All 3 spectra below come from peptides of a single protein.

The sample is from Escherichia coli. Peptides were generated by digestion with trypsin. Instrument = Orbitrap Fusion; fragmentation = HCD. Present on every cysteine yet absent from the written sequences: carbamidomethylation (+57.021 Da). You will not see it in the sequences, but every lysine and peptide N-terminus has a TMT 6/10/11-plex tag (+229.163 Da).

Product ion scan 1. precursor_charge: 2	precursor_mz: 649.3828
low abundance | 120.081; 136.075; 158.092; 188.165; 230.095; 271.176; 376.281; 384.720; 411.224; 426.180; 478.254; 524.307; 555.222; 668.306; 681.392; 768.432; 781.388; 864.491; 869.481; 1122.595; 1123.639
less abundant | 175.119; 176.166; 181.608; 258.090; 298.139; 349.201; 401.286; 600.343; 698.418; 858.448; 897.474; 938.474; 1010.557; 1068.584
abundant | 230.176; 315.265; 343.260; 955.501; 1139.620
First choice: LPCPAELLR [very strong]
Peaks accounted for: y1-NH3 = 158.092, y1 = 175.119, internal-PC-CO = 230.095, internal-PC = 258.090, y2-NH3 = 271.176, internal-PAE = 298.139, y3 = 401.286, internal-PAEL = 411.224, internal-PCPA = 426.180, y8^2 = 478.254, internal-PAELL = 524.307, internal-PCPAE = 555.222, b3 = 600.343, internal-PCPAEL = 668.306, y6-NH3 = 681.392, y6 = 698.418, b5 = 768.432, y7 = 858.448, a6 = 869.481, b6 = 897.474, y8-NH3 = 938.474, y8 = 955.501, b7 = 1010.557, b8 = 1123.639

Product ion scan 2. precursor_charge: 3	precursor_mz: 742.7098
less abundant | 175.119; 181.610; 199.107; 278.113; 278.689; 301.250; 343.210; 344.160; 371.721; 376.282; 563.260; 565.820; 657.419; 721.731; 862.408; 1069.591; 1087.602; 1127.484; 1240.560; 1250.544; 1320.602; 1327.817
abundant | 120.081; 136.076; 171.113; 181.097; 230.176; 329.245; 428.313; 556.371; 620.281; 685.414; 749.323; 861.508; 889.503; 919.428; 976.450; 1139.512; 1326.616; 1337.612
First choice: VVQEGFPTYGGLEGGAMER [very strong]
Peaks accounted for: F immonium = 120.081, Y immonium = 136.076, internal-GL = 171.113, y1 = 175.119, internal-PT-H2O = 181.097, internal-PT = 199.107, internal-YGG = 278.113, y5 = 563.260, y6 = 620.281, b4 = 685.414, y7 = 749.323, a6 = 861.508, y8 = 862.408, b6 = 889.503, y9 = 919.428, y10 = 976.450, b8-H2O = 1069.591, b8 = 1087.602, y11 = 1139.512, y12 = 1240.560, y13 = 1337.612

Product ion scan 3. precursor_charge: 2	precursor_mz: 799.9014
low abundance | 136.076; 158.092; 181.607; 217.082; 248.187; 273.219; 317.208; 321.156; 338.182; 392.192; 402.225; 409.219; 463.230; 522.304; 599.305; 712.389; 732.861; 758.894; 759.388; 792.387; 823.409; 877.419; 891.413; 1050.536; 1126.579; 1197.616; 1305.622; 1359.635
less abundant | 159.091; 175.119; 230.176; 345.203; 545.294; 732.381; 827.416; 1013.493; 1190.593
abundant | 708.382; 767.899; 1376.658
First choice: DGM[Oxidation]NLDWLAYR [very strong]
Peaks accounted for: Y immonium = 136.076, y1-NH3 = 158.092, W immonium = 159.091, y1 = 175.119, y2-NH3 = 321.156, y2 = 338.182, y3-NH3 = 392.192, y3 = 409.219, y4 = 522.304, y5 = 708.382, precursor-CH4SO^2 = 767.899, y6 = 823.409, b6 = 891.413, b7-CH4SO = 1013.493, y8 = 1050.536, b8-CH4SO = 1126.579, y10-CH4SO = 1190.593, b9-CH4SO = 1197.616

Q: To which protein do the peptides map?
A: Tryptophanase (tnaA, Q8XB34).

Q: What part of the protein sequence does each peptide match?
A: VVQEGFPTYGGLEGGAMER (299-317), DGMNLDWLAYR (324-334), LPCPAELLR (411-419).

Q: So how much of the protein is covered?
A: 39 of 471 residues (8%).